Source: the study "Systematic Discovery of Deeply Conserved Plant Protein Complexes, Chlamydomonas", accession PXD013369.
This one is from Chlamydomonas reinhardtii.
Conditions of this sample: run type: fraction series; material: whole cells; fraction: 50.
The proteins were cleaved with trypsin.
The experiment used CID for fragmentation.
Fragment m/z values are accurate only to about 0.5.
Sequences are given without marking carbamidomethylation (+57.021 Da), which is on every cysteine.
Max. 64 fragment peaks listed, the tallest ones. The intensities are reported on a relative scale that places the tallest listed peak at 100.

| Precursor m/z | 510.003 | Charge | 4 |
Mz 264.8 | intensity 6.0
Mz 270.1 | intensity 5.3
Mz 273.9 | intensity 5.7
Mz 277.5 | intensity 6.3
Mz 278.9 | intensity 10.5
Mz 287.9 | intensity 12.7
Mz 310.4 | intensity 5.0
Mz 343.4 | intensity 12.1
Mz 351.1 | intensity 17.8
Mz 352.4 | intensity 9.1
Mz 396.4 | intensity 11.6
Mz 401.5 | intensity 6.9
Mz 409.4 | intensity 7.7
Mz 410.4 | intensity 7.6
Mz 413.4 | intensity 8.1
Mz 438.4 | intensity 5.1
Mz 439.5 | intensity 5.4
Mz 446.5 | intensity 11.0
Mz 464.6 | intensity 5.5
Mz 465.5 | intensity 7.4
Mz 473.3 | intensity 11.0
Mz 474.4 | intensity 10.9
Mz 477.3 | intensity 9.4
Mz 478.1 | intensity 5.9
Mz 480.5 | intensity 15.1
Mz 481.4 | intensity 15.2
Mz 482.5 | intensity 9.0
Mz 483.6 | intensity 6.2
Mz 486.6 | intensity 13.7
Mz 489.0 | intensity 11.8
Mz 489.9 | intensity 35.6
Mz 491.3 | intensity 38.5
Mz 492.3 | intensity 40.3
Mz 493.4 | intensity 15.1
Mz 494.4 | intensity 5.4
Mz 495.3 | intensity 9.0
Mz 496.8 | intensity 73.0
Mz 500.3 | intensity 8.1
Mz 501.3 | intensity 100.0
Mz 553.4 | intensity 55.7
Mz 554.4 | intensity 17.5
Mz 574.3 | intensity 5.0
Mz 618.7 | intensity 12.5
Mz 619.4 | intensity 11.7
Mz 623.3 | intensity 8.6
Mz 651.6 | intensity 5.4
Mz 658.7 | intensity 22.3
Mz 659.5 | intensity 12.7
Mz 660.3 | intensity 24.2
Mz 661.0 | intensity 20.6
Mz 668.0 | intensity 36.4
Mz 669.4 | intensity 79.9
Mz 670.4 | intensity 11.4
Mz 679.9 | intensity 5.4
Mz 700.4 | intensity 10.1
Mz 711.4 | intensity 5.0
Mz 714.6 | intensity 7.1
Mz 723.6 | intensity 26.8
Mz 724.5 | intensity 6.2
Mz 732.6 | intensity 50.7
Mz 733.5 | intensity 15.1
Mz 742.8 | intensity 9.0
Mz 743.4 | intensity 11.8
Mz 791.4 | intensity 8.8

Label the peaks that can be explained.
669.4 -> b(11)²⁺, 553.4 -> y(5), 732.6 -> y(12)²⁺, 668.0 -> y(11)²⁺, 287.9 -> b(5)²⁺, 473.3 -> b(4), 700.4 -> y(6), 352.4 -> b(6)²⁺, 742.8 -> b(12)²⁺, 409.4 -> y(3), 574.3 -> b(5)

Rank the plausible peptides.
  DRNSTEYKLETFGSVYK (confidence 99%)

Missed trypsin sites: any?
Yes, 2: after R2 and K8.